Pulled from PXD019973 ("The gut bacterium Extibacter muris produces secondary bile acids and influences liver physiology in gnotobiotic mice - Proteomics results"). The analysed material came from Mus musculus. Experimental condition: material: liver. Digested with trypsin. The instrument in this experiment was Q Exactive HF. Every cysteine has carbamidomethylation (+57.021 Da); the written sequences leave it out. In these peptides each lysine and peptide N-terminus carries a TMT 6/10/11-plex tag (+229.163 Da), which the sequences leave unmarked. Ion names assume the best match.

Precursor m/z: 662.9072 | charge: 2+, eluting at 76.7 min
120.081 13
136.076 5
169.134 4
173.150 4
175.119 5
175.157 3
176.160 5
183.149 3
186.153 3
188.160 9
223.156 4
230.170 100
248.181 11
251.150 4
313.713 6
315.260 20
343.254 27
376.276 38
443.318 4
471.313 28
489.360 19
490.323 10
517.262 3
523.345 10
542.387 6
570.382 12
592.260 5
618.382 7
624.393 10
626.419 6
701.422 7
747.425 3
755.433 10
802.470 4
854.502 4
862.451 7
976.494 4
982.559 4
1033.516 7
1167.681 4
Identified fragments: 120.081 is imm. F; 230.170 is whole tag; 315.260 is a1; 343.254 is b1; 376.276 is y1; 443.318 is a2; 471.313 is b2; 523.345 is y2; 542.387 is a3; 570.382 is b3; 624.393 is y3; 701.422 is b4; 755.433 is y4; 802.470 is b5; 854.502 is y5; 982.559 is y6
Rank 1: IQVMTFK (0.99)
Modified residues: only the fixed ones
Intensity explained: 67%
Protein: Catalase (Cat, P24270)
Residues: 281-287
Organism: Mus musculus